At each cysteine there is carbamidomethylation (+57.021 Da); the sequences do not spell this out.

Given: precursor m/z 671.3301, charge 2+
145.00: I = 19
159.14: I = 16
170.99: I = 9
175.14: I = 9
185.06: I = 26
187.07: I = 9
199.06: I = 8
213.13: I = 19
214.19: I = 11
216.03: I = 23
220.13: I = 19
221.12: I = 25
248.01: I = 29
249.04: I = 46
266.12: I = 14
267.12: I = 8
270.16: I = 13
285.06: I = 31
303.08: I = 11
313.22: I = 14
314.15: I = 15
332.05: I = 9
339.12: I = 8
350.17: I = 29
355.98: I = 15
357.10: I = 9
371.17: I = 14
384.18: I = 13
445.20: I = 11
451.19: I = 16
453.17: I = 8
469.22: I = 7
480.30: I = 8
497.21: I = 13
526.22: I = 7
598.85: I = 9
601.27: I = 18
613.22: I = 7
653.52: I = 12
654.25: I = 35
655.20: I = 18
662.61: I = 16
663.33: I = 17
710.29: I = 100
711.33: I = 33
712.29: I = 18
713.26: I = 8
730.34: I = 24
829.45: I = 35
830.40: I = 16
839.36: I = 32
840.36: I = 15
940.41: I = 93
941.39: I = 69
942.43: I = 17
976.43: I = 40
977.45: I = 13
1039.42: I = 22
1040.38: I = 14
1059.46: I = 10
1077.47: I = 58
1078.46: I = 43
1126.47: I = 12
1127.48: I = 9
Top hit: SGASVTEPVAEER[Label:13C(6)15N(4)], 99%
Modifications: a heavy SILAC label on R13; Precursor error: +0.7 ppm; Intensity explained: 41%; Backbone bonds with an ion: 9 of 12; From protein: Tumor necrosis factor receptor superfamily member 8 (TNFRSF8, P28908); Residues: 449-461
Interpreted peaks:
m/z 145.00: b2
m/z 185.06: y1
m/z 216.03: b3
m/z 285.06: b4-H2O
m/z 303.08: b4
m/z 314.15: y2
m/z 384.18: b5-H2O
m/z 497.21: y4-NH3
m/z 613.22: y5
m/z 710.29: y6
m/z 711.33: y6+i
m/z 839.36: y7
m/z 840.36: y7+i
m/z 940.41: y8
m/z 941.39: y8+i
m/z 1039.42: y9
m/z 1040.38: y9+i
m/z 1126.47: y10
m/z 1127.48: y10+i

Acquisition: The specimen is from Homo sapiens. Spectrometer: Orbitrap Fusion. MS2 resolution: low (0.5 m/z tolerance).